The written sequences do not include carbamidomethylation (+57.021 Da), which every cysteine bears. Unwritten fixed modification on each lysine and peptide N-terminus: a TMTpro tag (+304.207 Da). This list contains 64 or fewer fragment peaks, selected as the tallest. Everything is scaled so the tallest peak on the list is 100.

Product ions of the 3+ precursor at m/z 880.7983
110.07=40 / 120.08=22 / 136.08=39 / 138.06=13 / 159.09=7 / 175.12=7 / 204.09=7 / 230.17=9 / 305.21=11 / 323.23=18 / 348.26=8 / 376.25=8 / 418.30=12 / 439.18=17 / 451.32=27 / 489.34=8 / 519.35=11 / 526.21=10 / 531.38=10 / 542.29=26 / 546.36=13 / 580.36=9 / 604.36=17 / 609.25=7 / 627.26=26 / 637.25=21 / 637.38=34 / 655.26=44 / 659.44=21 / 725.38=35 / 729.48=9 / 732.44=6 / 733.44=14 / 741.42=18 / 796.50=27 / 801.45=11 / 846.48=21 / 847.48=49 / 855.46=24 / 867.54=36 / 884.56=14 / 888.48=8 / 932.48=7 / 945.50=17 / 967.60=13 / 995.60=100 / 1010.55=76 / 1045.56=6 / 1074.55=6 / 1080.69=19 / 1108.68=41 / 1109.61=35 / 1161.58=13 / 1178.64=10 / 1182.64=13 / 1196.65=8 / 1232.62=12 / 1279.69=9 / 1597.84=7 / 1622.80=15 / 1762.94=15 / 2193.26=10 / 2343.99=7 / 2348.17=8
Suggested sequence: ALGWNYVSTLASEGSYGEK (90%)
Monoisotopic mass: 2639.3728 Da | Explained intensity: 16% | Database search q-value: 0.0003
Fragment annotation:
| m/z | ion |
|---|---|
| 136.08 | imm Y |
| 159.09 | imm W |
| 305.21 | tag ion |
| 348.26 | a1 |
| 376.25 | b1 |
| 451.32 | y1 |
| 489.34 | b2 |
| 546.36 | b3 |
| 580.36 | y2 |
| 637.38 | y3 |
| 732.44 | b4 |
| 846.48 | b5 |

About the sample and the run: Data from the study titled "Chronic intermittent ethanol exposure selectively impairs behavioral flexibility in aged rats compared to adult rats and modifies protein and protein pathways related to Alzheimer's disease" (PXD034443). Sample source (organism): Rattus norvegicus. Sample details: material: hippocampus; time: aged (70 weeks old at start); tmt mix: ethanol gavage and water gavage rats; fraction: 10. Digestion: trypsin. Run on Q Exactive HF.